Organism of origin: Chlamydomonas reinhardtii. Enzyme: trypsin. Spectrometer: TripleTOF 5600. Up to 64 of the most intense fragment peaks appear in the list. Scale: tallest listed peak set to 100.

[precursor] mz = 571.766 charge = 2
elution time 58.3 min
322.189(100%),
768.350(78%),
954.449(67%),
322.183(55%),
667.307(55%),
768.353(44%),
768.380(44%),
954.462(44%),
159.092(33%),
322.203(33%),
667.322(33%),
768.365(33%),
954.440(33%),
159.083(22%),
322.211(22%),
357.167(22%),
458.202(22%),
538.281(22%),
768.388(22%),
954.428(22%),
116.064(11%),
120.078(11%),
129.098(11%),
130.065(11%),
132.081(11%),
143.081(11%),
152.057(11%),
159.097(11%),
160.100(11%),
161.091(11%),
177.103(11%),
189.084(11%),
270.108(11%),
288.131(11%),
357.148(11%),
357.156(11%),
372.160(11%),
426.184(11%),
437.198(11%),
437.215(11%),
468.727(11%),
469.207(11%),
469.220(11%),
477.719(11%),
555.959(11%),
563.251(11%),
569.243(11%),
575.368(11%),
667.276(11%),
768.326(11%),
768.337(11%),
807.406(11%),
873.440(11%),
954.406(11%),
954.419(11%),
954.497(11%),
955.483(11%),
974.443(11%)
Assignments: [(322.189, "y(2)"), (437.215, "y(3)"), (667.307, "y(5)"), (768.353, "y(6)"), (954.428, "y(7)"), (477.719, "y(7)(2+)"), (189.084, "b(2)"), (469.207, "y(7)-NH3(2+)"), (357.156, "b(3)-H2O"), (458.202, "b(4)-H2O"), (161.091, "a(2)"), (563.251, "prec-NH3(2+)"), (120.078, "F immonium"), (159.092, "W immonium")]
Top hit: STWTETDFR
Match confidence: confident, 99%
PTMs: none | Elemental formula: C50H71N13O18 | Monoisotopic mass: 1141.5040 Da | Explained intensity: 30% | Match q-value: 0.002 | Protein: Cytochrome b6-f complex iron-sulfur subunit, chloroplastic (petC, P49728) | Residues: 190-198 | Protein's organism: Chlamydomonas reinhardtii | Termini: one end was not made by the enzyme | Order not shown by the fragments: S1-T2, E5-T6, F8-R9